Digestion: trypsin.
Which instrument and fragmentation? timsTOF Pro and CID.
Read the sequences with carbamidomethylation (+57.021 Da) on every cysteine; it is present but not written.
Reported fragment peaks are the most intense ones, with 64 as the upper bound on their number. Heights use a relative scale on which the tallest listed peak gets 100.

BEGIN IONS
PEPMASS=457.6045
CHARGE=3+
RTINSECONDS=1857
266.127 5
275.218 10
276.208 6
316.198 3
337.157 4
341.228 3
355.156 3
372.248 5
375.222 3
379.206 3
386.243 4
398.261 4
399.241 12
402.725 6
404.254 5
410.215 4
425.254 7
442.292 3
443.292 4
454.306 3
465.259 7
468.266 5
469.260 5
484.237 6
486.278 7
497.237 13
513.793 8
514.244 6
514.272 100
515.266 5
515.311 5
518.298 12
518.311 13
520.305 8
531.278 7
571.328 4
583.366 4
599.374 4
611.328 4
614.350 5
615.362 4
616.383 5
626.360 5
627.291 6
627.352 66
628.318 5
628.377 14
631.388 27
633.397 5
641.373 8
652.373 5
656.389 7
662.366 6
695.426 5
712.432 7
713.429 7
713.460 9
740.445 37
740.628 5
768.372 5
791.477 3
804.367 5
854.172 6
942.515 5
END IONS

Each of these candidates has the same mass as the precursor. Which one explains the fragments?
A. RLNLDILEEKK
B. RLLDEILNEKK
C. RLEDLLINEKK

Select C (RLEDLLINEKK). Matched b and y ions per candidate: 1 for A, 6 for B and 8 for C.

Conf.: 99%
Interpreted peaks:
y(3) 404.254
y(4) 518.298
y(5) 631.388
y(5)^2+ 316.198
b(3) 399.241
b(4) 514.272
b(5) 627.352
b(6) 740.445
y(3)-H2O 386.243
y(5)-NH3 614.350
b(4)-NH3 497.237
a(4) 486.278